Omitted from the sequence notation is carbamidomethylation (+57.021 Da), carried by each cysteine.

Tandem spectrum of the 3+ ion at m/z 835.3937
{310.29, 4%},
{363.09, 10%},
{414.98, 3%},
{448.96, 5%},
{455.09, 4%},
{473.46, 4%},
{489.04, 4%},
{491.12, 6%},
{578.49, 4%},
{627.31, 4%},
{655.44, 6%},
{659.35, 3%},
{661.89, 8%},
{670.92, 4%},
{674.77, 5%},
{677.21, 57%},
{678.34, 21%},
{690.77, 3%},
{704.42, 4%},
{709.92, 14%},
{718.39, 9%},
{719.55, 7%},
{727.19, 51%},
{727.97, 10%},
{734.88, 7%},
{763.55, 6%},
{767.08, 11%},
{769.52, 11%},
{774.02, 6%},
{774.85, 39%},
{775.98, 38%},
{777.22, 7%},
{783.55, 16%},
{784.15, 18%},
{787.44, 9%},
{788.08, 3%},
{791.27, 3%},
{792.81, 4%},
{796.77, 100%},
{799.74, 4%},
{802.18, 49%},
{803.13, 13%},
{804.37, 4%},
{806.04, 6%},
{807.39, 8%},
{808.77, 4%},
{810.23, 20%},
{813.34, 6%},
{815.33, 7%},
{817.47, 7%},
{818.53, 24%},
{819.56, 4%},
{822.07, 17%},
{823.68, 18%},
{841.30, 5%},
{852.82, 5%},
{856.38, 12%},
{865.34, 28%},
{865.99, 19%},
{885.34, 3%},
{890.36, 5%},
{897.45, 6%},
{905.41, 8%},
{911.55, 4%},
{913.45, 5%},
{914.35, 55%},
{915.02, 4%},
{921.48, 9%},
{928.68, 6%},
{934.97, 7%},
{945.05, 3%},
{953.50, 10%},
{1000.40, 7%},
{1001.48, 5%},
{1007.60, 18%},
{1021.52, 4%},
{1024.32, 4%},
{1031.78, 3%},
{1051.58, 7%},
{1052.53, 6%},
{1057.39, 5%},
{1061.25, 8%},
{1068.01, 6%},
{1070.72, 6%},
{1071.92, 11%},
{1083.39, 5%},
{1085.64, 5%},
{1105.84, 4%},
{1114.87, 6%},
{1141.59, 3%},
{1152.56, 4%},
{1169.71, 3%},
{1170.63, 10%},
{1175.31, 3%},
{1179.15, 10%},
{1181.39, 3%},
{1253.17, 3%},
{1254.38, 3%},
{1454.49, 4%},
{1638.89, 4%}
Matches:
#1 LALLIHNDS[Phospho]LTS[Phospho]LIYGEQSEK: uncertain
#2 LALLIHNDS[Phospho]LT[Phospho]SLIYGEQSEK: uncertain
From protein: Osmosensitive cation channel TMEM63C (Tmem63c, Q8CBX0); Protein's organism: Mus musculus
Interpreted peaks, taking the likeliest candidate:
363.09	y3
670.92	b12-H3PO4++
677.21	y6
678.34	y6 M+1
727.19	b13-H3PO4++
784.15	b14-H3PO4++
856.38	y14-H2O++
865.34	y14++ or b15-H3PO4++
914.35	b15++
953.50	y8
1007.60	b17++
1057.39	b9
1071.92	b18++
1170.63	b10

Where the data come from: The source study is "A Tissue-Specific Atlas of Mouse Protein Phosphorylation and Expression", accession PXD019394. Sample from Mus musculus. The protease here was trypsin. Which instrument and fragmentation? LTQ Orbitrap and CID. The fragment scans are low resolution (about ±0.5 m/z).